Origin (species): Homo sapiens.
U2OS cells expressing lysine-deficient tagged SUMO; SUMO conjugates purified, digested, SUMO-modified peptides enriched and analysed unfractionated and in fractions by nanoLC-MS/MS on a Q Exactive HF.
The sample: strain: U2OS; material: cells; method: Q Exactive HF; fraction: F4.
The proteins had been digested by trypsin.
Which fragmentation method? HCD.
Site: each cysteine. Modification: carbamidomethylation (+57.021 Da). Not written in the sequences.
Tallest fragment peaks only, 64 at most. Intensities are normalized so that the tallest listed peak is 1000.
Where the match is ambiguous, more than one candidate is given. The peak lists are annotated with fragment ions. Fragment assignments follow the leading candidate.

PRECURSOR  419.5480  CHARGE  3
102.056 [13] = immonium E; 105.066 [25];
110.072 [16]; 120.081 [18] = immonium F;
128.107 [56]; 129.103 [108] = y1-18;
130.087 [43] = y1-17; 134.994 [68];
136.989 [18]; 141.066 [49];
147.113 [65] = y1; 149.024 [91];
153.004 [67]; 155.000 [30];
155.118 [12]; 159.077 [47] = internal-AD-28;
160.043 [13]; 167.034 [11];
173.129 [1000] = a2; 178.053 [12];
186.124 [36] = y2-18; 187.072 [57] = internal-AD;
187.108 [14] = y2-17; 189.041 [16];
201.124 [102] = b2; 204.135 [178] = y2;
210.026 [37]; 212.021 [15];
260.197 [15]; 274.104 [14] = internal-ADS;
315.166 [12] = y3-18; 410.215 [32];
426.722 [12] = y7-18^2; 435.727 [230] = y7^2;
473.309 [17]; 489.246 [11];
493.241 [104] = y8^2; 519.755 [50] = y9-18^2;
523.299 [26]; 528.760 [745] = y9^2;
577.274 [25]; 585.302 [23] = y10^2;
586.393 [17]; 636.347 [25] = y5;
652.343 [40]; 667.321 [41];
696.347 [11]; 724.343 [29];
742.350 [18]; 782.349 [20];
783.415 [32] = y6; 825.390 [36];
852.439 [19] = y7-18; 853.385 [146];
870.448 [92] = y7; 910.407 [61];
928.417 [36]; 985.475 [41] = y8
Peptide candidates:
1) SIADSFRFEGK [secure]
Mods: none
Elemental formula: C56H85N15O18
Calculated mass: 1255.6197 Da
Precursor mass error: +2.0 ppm
Precursor neutral mass: 1255.622 Da